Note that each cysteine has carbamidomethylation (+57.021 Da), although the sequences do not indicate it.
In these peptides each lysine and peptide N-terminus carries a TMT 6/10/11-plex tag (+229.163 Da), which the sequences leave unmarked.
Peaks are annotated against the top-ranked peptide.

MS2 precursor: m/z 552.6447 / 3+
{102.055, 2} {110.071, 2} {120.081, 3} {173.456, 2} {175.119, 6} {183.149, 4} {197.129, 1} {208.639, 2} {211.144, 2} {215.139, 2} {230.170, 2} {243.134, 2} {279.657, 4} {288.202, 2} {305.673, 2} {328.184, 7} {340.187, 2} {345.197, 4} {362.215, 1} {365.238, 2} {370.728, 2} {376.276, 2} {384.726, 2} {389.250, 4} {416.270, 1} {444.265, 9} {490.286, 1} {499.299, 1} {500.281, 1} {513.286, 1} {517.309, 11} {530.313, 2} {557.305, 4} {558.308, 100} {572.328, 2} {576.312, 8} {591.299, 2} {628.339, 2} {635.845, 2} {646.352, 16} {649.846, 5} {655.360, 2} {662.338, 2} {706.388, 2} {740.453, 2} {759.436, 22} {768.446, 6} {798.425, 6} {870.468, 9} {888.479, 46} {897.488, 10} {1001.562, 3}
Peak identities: 175.119 y1; 288.202 y2; 389.250 y3; 517.309 y4; 646.352 y5; 759.436 y6; 888.479 y7; 1001.562 y8; 345.197 b1; 444.265 b2; 558.308 b3; 655.360 b4; 768.446 b5; 897.488 b6; 499.299 y4-H2O; 500.281 y4-NH3; 628.339 y5-H2O; 870.468 y7-H2O; 416.270 a2; 530.313 a3; 740.453 a5; 183.149 int PL-CO; 197.129 int TI-H2O; 211.144 int PL; 215.139 int TI; 243.134 int LE; 340.187 int PLE; 102.055 imm E; 230.170 cleaved tag
Sequence: DVNPLELEQTIR
Confidence in the match: 0.99
Also possible: none
PTMs: only the fixed ones
Molecular formula: C69[13C]4H123N18[15N]O24
Calculated monoisotopic mass: 1654.9093 Da
Precursor mass error: +1.8 ppm
Protein: Dynein axonemal intermediate chain 2 (DNAI2, Q9GZS0)
Measured neutral mass: 1654.912 Da
Residues whose order the peaks leave open: none

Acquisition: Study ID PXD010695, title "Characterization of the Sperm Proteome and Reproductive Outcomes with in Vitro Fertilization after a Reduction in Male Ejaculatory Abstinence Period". Origin (species): Homo sapiens. Sample conditions: material: sperm from semen; clinical group: normal. Protein cleavage by trypsin. The measurements used Orbitrap Fusion as the mass spectrometer and HCD for fragmentation.